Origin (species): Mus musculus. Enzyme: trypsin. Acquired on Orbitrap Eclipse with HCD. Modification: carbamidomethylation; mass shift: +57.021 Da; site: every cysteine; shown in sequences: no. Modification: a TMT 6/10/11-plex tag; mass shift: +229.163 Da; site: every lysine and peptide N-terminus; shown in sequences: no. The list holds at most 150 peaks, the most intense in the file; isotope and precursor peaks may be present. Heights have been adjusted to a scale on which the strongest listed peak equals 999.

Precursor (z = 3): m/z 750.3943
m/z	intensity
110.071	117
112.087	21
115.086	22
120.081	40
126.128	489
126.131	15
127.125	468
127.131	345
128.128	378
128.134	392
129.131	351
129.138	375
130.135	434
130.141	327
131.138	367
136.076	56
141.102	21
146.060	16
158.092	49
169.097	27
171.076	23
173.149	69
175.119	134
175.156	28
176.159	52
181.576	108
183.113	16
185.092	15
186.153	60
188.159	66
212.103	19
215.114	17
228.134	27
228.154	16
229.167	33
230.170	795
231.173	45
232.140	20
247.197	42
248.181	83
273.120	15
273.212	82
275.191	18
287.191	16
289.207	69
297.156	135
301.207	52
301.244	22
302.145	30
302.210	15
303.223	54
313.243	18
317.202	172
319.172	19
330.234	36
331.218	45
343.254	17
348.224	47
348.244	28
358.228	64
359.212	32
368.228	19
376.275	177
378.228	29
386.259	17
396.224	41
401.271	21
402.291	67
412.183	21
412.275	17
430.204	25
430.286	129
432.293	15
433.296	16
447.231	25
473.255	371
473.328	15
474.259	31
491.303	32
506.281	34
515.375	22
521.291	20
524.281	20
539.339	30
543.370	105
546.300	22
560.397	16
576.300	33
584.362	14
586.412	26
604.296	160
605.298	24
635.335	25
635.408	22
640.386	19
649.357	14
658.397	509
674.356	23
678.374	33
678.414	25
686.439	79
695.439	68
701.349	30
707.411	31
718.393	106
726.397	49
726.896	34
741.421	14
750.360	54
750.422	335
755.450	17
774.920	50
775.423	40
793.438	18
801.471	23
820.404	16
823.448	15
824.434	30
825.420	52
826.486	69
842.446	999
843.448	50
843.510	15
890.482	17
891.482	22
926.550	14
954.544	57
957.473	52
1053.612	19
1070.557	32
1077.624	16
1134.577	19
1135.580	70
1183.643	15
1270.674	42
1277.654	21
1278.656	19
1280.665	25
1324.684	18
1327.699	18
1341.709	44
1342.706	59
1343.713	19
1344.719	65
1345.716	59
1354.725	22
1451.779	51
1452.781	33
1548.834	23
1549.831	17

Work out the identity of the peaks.
immonium R-NH3 = 112.087; reporter = 126.128; reporter = 126.131; reporter = 127.125; reporter = 127.131; reporter = 128.128; reporter = 128.134; reporter = 129.131; reporter = 129.138; reporter = 130.135; reporter = 130.141; reporter = 131.138; immonium Y = 136.076; y1-NH3 = 158.092; y1 = 175.119; tag ion = 230.170; tag ion isotope = 231.173; a1 = 330.234; y3++ = 348.224; b1 = 358.228; b2 = 473.255; b2 isotope = 474.259; a3 = 576.300; b3 = 604.296; b3 isotope = 605.298; y9++ = 649.357; y3-NH3 = 678.414; y3 = 695.439; b4 = 701.349; y11++ = 726.397; y11++ isotope = 726.896; y12++ = 774.920; y12++ isotope = 775.423; y4-NH3 = 793.438; y13++ = 823.448; y7 = 1077.624; y10 = 1354.725; y11 = 1451.779; y11 isotope = 1452.781; y12 = 1548.834; y12 isotope = 1549.831

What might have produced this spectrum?
QDMPPPGGYGPIDYKR
Chance of being right: 99%

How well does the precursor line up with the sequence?
With a calculated m/z of 750.3978, the error comes to -4.7 ppm.

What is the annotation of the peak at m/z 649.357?
m/z 649.357 is assigned as y9++, that is, the last 9 residues (GYGPIDYKR), charge 2+.